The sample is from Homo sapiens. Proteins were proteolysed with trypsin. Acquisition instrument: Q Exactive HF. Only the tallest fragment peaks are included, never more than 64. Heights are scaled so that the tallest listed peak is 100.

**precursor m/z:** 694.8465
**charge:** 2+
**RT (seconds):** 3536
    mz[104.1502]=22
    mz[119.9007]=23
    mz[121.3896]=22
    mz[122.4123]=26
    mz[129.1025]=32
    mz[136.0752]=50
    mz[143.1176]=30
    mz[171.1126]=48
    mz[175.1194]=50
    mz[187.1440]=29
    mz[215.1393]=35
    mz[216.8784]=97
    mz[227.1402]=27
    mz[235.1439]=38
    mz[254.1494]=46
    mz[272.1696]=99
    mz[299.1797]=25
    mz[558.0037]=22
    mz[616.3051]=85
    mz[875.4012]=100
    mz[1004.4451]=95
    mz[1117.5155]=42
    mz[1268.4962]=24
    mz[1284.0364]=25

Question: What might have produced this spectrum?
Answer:
- AVTLEC(cam)VSAGEPR 99%

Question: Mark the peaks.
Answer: 175.1194 y1, 272.1696 y2, 616.3051 y6, 875.4012 y8, 1004.4451 y9, 171.1126 b2, 1117.5155 b11, 254.1494 b3-18, 143.1176 a2, 187.1440 internal TL-28, 215.1393 internal TL

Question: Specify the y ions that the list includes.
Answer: y1, y2, y6, y8 and y9.

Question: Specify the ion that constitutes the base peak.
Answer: Peak m/z 875.4012 -> y8: the last 8 residues (CVSAGEPR), charge 1+.

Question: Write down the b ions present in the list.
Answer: b2 and b11.